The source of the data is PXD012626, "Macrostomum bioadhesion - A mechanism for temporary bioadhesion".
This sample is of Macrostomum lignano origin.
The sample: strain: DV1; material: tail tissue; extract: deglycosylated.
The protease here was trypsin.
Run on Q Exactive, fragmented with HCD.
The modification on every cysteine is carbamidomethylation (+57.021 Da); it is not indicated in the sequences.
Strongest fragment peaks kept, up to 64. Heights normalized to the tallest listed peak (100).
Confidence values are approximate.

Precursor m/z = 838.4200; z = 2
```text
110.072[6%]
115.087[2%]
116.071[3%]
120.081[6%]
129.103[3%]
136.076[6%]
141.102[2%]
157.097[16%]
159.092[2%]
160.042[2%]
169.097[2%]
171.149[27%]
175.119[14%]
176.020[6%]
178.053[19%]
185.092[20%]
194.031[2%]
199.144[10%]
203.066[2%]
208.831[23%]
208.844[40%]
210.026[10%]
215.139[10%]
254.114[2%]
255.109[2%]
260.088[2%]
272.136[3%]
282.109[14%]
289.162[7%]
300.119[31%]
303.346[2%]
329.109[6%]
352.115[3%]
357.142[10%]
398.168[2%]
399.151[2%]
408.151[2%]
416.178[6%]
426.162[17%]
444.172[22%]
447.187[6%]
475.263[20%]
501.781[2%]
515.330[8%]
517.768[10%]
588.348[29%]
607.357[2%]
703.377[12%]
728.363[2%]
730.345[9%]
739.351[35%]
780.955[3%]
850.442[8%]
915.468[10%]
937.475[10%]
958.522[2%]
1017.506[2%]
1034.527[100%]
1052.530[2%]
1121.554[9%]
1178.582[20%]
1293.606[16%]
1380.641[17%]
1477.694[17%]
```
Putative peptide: VVPSDGSPSFDISVNR 99%
Elemental formula: C72H114N20O26 | Calculated mass: 1674.8213 Da | Precursor mass error: +2.5 ppm | Backbone bonds with an ion: 13 of 15 | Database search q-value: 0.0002 | Neutral mass: 1674.825 Da | Order taken from the database: S13-V14
Peak assignments: 175.119 y1, 289.162 y2, 475.263 y4, 588.348 y5, 703.377 y6, 850.442 y7, 937.475 y8, 1034.527 y9, 517.768 y9^2, 1121.554 y10, 1178.582 y11, 1293.606 y12, 1380.641 y13, 1477.694 y14, 199.144 b2, 272.136 y2-NH3, 1017.506 y9-NH3, 730.345 y14-H2O^2, 171.149 a2, 157.097 int PS-CO, 185.092 int PS, 203.066 int SD, 260.088 int SDG, 282.109 int PSD-H2O, 300.119 int PSD, 357.142 int PSDG, 444.172 int PSDGS, 447.187 int PSFD, 120.081 imm F